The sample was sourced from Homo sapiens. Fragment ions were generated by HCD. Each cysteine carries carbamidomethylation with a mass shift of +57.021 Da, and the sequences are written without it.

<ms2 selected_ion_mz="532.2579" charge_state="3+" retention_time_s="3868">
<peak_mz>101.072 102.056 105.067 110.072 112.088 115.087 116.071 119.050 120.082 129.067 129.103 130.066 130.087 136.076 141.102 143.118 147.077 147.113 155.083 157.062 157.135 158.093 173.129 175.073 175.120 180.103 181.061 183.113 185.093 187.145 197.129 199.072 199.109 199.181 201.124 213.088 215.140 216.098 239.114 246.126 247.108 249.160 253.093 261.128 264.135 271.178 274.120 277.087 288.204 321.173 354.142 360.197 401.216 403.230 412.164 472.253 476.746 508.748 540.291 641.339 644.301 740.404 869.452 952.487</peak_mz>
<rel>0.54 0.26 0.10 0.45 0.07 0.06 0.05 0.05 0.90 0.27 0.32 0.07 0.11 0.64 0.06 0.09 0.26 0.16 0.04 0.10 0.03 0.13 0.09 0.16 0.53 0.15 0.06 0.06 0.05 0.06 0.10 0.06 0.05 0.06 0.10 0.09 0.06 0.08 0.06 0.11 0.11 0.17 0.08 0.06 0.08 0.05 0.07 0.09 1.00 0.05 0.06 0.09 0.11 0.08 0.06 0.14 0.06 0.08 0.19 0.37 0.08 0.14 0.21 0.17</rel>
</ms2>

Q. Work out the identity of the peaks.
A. 175.120 y1 +R; 288.204 y2 +L; 403.230 y3 +D; 540.291 y4 +H; 641.339 y5 +T; 321.173 y5++; 740.404 y6 +V; 869.452 y7 +E; 508.748 y8++ +M[Oxidation]; 175.073 b2 +SS; 158.093 y1-NH3; 271.178 y2-NH3; 952.487 y8-CH4SO; 476.746 y8-CH4SO++; 157.062 b2-H2O; 147.077 a2; 173.129 int(VT-CO); 183.113 int(VT-H2O); 201.124 int(VT); 216.098 int(SQ); 239.114 int(TH); 253.093 int(HD); 261.128 int(LM[Oxidation]); 277.087 int(M[Oxidation]E); 354.142 int(THD); 101.072 imm(Q); 102.056 imm(E); 110.072 imm(H); 112.088 imm(R-NH3); 136.076 imm(Y)

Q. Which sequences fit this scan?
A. SSQYLM[Oxidation]EVTHDLR
Confidence: confident
Other possibilities: none

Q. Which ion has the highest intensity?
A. m/z: 288.204 | Ion: y2 | Description: the last 2 residues (LR), charge 1+

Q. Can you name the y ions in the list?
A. y1, y2, y3, y4, y5, y6, y7 and y8.

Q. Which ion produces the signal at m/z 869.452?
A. The ion y7 gives the peak at m/z 869.452; it corresponds to the last 7 residues (EVTHDLR), charge 1+.